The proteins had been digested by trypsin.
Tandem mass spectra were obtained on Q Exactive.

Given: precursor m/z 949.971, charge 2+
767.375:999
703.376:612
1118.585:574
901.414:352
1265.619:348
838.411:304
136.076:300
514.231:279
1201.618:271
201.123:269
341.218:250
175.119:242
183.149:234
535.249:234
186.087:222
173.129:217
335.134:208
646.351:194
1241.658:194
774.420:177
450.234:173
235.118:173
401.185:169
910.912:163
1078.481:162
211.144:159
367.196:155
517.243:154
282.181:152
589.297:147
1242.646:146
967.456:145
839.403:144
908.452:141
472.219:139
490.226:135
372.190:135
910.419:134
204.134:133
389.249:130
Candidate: SLGNYVGIQEAPGVM[Oxidation]YGK
Assignment confidence: secure, 99%
Modifications: oxidation on M15; Matched intensity: 56%; Backbone bonds with an ion: 10 of 17; Residues the ladder does not order: S1-L2, G3-N4, G7-Q9, P12-V14, G17-K18
Fragment matches:
204.134 y2
367.196 y3
514.231 y4
767.375 y7
838.411 y8
967.456 y9
1265.619 y12
201.123 b2
372.190 b4
535.249 b5
450.234 y4-CH4SO
703.376 y7-CH4SO
1078.481 y10-NH3
1201.618 y12-CH4SO
517.243 b5-H2O
173.129 a2
335.134 int. GNY
401.185 int. PGVM[Oxidation]
136.076 immonium Y